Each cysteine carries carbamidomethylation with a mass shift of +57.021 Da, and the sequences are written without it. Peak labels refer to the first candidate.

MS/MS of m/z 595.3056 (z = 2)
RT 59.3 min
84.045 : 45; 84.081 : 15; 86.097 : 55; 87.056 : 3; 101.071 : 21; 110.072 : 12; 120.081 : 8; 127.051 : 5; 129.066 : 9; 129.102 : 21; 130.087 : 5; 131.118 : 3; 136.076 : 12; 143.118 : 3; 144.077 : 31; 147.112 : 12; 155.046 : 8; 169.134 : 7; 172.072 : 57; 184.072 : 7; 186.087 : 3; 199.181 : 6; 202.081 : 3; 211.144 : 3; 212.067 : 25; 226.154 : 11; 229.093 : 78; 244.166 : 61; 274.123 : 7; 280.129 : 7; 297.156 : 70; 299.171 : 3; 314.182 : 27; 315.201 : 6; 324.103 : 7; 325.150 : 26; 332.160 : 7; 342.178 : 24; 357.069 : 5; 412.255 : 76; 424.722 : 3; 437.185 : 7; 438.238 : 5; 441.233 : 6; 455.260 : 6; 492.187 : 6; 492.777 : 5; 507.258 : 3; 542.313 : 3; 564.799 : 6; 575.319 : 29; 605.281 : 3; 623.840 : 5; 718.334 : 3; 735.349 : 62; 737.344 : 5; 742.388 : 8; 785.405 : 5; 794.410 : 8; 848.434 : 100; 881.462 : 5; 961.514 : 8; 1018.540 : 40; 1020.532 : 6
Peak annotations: 147.112 = y1 +K, 244.166 = y2 +P, 315.201 = y3 +A, 412.255 = y4 +P, 575.319 = y5 +Y, 735.349 = y6 +C, 848.434 = y7 +L, 424.722 = y7²⁺, 961.514 = y8 +I, 1018.540 = y9 +G, 172.072 = b1 +(carb)-Q, 229.093 = b2 +G, 342.178 = b3 +I, 455.260 = b4 +L, 129.102 = y1-H2O, 130.087 = y1-NH3, 226.154 = y2-H2O, 212.067 = b2-NH3, 325.150 = b3-NH3, 438.238 = b4-NH3, 144.077 = a1, 314.182 = a3, 274.123 = LC internal, 324.103 = CY internal, 332.160 = YPA internal, 437.185 = LCY internal, 492.187 = CYPA internal, 84.045 = imm(Q-NH3), 84.081 = imm(K-NH3), 86.097 = imm(L/I), 101.071 = imm(Q), 136.076 = imm(Y)
Candidate: (carb)-QGILCYPAPK (high)
Modifications: carbamylation on the N-terminus | Calculated mass: 1188.5961 Da | Mass error: +0.4 ppm | Cleavages seen: 9 of 9 | Neutral mass: 1188.597 Da

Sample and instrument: The specimen is from Homo sapiens. Sample details: strain: U2OS; treatment: hydroxyurea; time: 2 h; extract: His10-SUMO-2 conjugate purification (denaturing). Digest: trypsin. Peptides were fragmented with HCD.